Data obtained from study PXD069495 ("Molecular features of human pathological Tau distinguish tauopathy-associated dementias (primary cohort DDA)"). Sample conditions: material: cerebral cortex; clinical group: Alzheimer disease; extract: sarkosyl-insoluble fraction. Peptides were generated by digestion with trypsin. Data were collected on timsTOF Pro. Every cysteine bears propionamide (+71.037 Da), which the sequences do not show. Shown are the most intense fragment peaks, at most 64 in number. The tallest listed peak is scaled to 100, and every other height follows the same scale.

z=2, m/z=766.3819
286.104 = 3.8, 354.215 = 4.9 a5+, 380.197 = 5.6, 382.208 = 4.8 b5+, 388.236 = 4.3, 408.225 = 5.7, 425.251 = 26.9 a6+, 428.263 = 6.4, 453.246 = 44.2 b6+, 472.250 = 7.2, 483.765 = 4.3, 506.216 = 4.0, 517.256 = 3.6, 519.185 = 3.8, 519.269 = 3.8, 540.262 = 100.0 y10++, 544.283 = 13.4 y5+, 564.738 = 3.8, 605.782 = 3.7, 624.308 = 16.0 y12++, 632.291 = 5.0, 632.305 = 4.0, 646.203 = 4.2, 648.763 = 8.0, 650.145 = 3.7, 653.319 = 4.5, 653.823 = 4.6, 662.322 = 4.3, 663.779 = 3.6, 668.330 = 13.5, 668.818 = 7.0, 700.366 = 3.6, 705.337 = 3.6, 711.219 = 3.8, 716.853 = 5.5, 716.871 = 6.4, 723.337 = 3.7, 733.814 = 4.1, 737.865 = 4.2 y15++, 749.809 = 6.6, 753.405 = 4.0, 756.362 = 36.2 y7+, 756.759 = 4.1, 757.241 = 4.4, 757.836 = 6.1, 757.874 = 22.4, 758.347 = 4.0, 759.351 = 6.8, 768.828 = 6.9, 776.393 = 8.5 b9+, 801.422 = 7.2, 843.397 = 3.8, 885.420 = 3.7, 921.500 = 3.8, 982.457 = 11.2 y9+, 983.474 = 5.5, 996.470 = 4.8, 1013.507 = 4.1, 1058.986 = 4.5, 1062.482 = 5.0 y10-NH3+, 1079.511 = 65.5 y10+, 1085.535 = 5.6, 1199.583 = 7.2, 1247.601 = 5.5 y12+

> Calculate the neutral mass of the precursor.
Take the m/z, subtract 1.00728, multiply what remains by 2, and you get 1530.749 Da.

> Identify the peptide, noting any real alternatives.
GLGGPAPPEPDSGPQR (secure)

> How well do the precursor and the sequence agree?
Expected m/z 766.3786; deviation +4.3 ppm.